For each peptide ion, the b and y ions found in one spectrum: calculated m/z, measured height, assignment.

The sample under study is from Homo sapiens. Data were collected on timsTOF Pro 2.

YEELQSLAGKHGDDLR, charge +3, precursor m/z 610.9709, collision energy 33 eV
288.203 (278)[y2] 293.113 (254)[b2] 356.672 (329)[y6(2+)] 422.156 (284)[b3]
449.230 (247)[y8(2+)] 484.749 (390)[y9(2+)] 518.257 (257)[y4] 535.240 (200)[b4]
541.291 (999)[y10(2+)] 575.278 (210)[y5] 584.807 (288)[y11(2+)] 648.836 (728)[y12(2+)]
663.298 (224)[b5] 705.378 (288)[y13(2+)] 712.337 (433)[y6] 750.330 (217)[b6]
769.900 (268)[y14(2+)] 772.355 (284)[b14(2+)] 834.421 (291)[y15(2+)] 840.432 (200)[y7]
897.454 (227)[y8] 968.491 (227)[y9] 1081.575 (230)[y10] 1168.607 (176)[y11]

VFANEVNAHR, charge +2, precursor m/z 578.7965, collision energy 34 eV
247.144 (411)[b2] 312.178 (245)[y2] 383.215 (417)[y3] 432.224 (320)[b4]
497.258 (445)[y4] 561.267 (354)[b5] 596.326 (999)[y5] 660.335 (440)[b6]
725.369 (445)[y6] 839.412 (582)[y7] 910.449 (805)[y8] 1057.517 (143)[y9]

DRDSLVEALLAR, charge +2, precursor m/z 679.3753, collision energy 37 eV
543.361 (999)[y5] 771.472 (132)[y7] 815.389 (852)[b7] 884.556 (632)[y8]
886.427 (793)[b8] 971.588 (455)[y9] 1086.615 (441)[y10] 1183.632 (543)[b11]

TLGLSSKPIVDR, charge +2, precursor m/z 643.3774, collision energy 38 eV
272.160 (749)[b3] 385.245 (766)[b4] 599.351 (508)[y5] 727.446 (999)[y6]
814.478 (733)[y7] 901.510 (824)[y8] 1014.594 (325)[y9] 1071.616 (541)[y10]
1111.636 (383)[b11]

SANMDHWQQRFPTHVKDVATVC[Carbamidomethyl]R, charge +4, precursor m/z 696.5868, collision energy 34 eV
434.218 (938)[y3] 474.750 (618)[y8(2+)] 519.187 (747)[b5] 524.284 (884)[y9(2+)]
535.266 (557)[y4] 592.814 (572)[y10(2+)] 606.303 (366)[y5] 691.864 (823)[y12(2+)]
701.309 (717)[b11(2+)] 705.371 (458)[y6] 765.398 (656)[y13(2+)] 800.360 (686)[b13(2+)]
820.398 (999)[y7] 842.325 (427)[b7] 868.889 (519)[b14(2+)] 907.478 (420)[y15(2+)]
918.423 (488)[b15(2+)] 948.493 (633)[y8] 970.384 (862)[b8] 1047.562 (160)[y9]

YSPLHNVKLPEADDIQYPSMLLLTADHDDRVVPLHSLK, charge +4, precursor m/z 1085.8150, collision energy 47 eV
598.298 (279)[b5] 708.391 (762)[y12(2+)] 732.878 (559)[b13(2+)] 846.933 (991)[b15(2+)]
908.489 (406)[y16(2+)] 910.963 (76)[b16(2+)] 939.505 (76)[b8] 992.494 (601)[b17(2+)]
1052.589 (288)[b9] 1084.537 (381)[b19(2+)] 1087.094 (999)[y19(2+)] 1130.609 (406)[y20(2+)]
1179.136 (872)[y21(2+)] 1206.599 (457)[b21(2+)] 1260.668 (390)[y22(2+)]

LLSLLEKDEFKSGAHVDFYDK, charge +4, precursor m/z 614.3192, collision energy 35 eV
314.207 (449)[b3] 425.203 (657)[y3] 462.217 (583)[y7(2+)] 572.271 (67)[y4]
633.809 (999)[y11(2+)] 687.298 (751)[y5] 707.344 (490)[y12(2+)] 771.865 (422)[y13(2+)]
786.367 (362)[y6] 829.378 (362)[y14(2+)] 923.426 (409)[y7] 957.947 (355)[y16(2+)]
1014.489 (550)[y17(2+)] 1015.533 (429)[b18(2+)] 1051.484 (208)[y9] 1138.516 (335)[y10]
1266.611 (288)[y11] 1542.722 (329)[y13]

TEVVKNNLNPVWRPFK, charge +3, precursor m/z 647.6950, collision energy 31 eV
231.098 (873)[b2] 330.166 (579)[b3] 391.234 (613)[y3] 393.211 (999)[b7(2+)]
416.745 (932)[y6(2+)] 429.234 (520)[b4] 449.753 (823)[b8(2+)] 465.271 (764)[y7(2+)]
506.775 (907)[b9(2+)] 547.335 (680)[y4] 555.301 (898)[b10(2+)] 557.329 (294)[b5]
578.835 (814)[y9(2+)] 635.856 (991)[y10(2+)] 671.372 (252)[b6] 733.414 (369)[y5]
756.925 (831)[y12(2+)] 775.926 (638)[b13(2+)] 785.415 (395)[b7] 806.460 (588)[y13(2+)]
832.483 (739)[y6] 855.994 (680)[y14(2+)] 898.499 (479)[b8] 920.515 (378)[y15(2+)]
929.536 (730)[y7] 1012.542 (571)[b9] 1043.578 (537)[y8] 1156.663 (554)[y9]